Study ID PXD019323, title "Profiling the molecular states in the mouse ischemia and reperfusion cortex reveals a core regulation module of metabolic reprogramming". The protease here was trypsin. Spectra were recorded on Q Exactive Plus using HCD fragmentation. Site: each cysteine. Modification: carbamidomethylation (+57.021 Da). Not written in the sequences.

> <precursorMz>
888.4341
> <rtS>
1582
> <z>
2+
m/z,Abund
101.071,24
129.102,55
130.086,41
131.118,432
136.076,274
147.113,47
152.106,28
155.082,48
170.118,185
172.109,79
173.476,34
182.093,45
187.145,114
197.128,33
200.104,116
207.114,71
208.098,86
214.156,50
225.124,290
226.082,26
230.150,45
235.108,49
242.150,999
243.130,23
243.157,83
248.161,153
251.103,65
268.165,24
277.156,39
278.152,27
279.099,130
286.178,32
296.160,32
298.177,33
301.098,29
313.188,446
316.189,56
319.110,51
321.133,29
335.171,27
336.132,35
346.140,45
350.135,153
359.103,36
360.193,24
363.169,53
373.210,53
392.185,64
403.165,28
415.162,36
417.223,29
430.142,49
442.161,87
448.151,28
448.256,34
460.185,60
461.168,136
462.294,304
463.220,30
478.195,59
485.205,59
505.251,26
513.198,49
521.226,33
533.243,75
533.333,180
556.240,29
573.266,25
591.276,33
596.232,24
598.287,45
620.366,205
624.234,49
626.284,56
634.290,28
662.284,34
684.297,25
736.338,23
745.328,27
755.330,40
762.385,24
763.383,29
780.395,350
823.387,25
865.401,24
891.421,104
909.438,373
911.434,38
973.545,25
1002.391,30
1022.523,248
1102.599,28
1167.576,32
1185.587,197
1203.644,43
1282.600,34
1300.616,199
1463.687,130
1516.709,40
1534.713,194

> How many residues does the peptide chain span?
The peptide is 14 residues long.

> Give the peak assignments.
- y1, 147.11
- y2, 248.16
- y3, 462.29
- y4, 533.33
- y5, 620.37
- y6, 780.40
- y7, 909.44
- y8, 1022.52
- y9, 1185.59
- y10, 1300.62
- y11, 1463.69
- y12, 1534.71
- b2, 242.15
- b3, 313.19
- b5, 591.28
- y1-18, 129.10
- y1-17, 130.09
- y2-18, 230.15
- y6-18, 762.39
- y7-18, 891.42
- y9-18, 1167.58
- y10-18, 1282.60
- y12-18, 1516.71
- b2-17, 225.12
- b3-17, 296.16
- b5-18, 573.27
- b6-18, 736.34
- a2, 214.16
- int QA-28, 172.11
- int QA, 200.10
- int AY-28, 207.11
- int AY, 235.11
- int YD-28, 251.10
- int YL, 277.16
- int YD, 279.10
- int AK(+86.04), 286.18
- int K(+86.04)T-18, 298.18
- int CSA-18, 301.10
- int K(+86.04)T, 316.19
- int CSA, 319.11
- int AYD, 350.14
- int QAY, 363.17
- int SAK(+86.04), 373.21
- int DYL, 392.19
- int LEC, 403.17
- int YDY, 442.16
- int ECSA, 448.15
- int QAYD, 478.20
- int AYDY, 513.20
- int DYLE, 521.23
- int CSAK(+86.04), 533.24
- immonium Q, 101.07
- immonium Y, 136.08
- b2 isotope, 243.16

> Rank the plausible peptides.
IQAYDYLECSAK(+86.04)TK
Reliability: 0.90